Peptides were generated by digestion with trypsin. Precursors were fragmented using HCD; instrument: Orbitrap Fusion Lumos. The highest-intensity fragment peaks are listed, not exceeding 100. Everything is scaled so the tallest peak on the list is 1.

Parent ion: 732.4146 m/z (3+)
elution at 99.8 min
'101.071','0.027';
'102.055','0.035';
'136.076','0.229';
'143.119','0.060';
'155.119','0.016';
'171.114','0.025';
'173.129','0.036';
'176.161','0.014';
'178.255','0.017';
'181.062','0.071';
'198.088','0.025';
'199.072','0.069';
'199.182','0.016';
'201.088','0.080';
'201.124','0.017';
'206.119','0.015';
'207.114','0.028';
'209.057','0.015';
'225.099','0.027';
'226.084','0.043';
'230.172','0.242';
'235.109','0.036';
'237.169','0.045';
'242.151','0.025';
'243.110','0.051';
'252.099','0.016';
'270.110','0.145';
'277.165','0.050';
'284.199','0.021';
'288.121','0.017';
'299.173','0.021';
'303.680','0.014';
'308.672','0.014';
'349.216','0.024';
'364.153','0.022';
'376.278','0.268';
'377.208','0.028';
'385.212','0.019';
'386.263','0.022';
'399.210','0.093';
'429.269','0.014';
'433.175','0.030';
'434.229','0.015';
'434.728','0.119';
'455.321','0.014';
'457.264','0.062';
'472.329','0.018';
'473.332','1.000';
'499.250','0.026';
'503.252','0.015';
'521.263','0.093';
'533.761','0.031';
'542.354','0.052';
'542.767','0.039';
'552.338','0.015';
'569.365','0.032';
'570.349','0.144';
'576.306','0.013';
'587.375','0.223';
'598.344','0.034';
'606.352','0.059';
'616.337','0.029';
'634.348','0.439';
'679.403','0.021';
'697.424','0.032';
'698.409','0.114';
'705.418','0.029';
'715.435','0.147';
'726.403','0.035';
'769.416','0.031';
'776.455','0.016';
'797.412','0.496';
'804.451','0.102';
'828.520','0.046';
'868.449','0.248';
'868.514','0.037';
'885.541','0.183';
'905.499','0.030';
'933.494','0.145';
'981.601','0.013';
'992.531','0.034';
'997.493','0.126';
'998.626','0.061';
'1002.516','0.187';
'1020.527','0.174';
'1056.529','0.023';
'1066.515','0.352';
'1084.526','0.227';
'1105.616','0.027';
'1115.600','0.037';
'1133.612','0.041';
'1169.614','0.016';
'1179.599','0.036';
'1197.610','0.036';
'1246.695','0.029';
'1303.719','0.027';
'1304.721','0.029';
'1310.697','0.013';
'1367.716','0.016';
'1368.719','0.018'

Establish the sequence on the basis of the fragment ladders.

The precursor sits at m/z 732.4146 with charge 3+, so the neutral mass is 2194.222 Da.

With water plus a proton (19.018) as the starting point, the y ladder from the C-terminus reads:
y1 376.278: +357.260 = K(+229.16)
y2 473.332: +97.054 = P
y3 587.375: +114.043 = N
y4 715.435: +128.060 = Q
y5 828.520: +113.085 = L/I
y6 885.541: +57.021 = G
y7 998.626: +113.085 = L/I
Mass difference, last y ion to MH+: 1196.60 = residues not identified by this step

b ions read from the N-terminal end; the starting point is a proton (1.007):
b1 377.208: +376.201 = M(+15.99) with the terminal +229.16
b2 434.229: +57.021 = G
b3 521.263: +87.034 = S
b4 634.348: +113.085 = L/I
b5 797.412: +163.064 = Y
b6 868.449: +71.037 = A
b7 997.493: +129.044 = E
b8 1084.526: +87.033 = S
b9 1197.610: +113.084 = L/I
b10 1310.697: +113.087 = L/I
b11 1367.716: +57.019 = G

Matched to [TMT6plex]-M[Oxidation]GSIYAESILGIQNPK[TMT6plex], 2194.207 Da calc. The steps do not tell L from I, so the letters chosen there are not shown by the ladders.

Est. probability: 0.99
Identified fragments: y1 = 376.278, y2 = 473.332, y2^2 = 237.169, y3 = 587.375, y4 = 715.435, y5 = 828.520, y6 = 885.541, y7 = 998.626, b1 = 377.208, b2 = 434.229, b3 = 521.263, b4 = 634.348, b5 = 797.412, b6 = 868.449, b7 = 997.493, b8 = 1084.526, b9 = 1197.610, b10 = 1310.697, b11 = 1367.716, y2-18 = 455.321, y3-18 = 569.365, y3-17 = 570.349, y4-18 = 697.424, y4-17 = 698.409, y6-17 = 868.514, y7-17 = 981.601, b3-64 = 457.264, b3-18 = 503.252, b4-18 = 616.337, b6-64 = 804.451, b7-64 = 933.494, b8-64 = 1020.527, b8-18 = 1066.515, b9-64 = 1133.612, b9-18 = 1179.599, b10-64 = 1246.695, b11-64 = 1303.719, a1 = 349.216, a4 = 606.352, a5 = 769.416, a8 = 1056.529, a9 = 1169.614, internal LG-28 = 143.119, internal LG = 171.114, internal SI-28 = 173.129, internal AE = 201.088, internal SI = 201.124, internal YA-28 = 207.114, internal YA = 235.109, internal IQ = 242.151, internal QN = 243.110, internal AES-18 = 270.110, internal ILG = 284.199, internal AES = 288.121, internal GIQ = 299.173, internal YAE = 364.153, imm(Q) = 101.071, imm(E) = 102.055, imm(Y) = 136.076, tag ion = 230.172, b11-64 isotope = 1304.721, b11 isotope = 1368.719